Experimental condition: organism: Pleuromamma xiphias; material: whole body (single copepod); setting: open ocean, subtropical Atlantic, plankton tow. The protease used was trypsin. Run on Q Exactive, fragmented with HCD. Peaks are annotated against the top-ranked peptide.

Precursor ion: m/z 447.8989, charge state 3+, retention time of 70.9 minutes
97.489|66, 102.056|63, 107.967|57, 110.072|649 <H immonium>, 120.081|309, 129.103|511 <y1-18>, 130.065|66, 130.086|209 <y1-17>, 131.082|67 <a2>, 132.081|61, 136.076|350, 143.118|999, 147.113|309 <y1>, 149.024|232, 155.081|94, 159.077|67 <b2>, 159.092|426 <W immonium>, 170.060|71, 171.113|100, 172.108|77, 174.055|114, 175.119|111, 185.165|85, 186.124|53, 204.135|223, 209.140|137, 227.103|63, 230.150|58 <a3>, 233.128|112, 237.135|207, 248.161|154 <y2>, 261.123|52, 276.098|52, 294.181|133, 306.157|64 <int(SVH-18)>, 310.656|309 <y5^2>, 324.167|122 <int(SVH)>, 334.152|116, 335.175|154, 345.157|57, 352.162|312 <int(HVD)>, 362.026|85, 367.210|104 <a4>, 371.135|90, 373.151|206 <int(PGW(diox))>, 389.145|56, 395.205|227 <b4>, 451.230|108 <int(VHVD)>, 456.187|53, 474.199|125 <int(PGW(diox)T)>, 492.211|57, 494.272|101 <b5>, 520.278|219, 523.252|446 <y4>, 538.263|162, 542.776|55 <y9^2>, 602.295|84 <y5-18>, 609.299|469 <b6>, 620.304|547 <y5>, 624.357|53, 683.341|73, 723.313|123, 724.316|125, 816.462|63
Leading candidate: ASVHVDLPGW(diox)TK
Confidence: 0.90
Alternatives: n/a
Modified residues: dioxidation on W10
Formula: C60H92N16O19
Monoisotopic mass: 1340.6725 Da
Error: +1.8 ppm
Cleavages seen: 9 of 11
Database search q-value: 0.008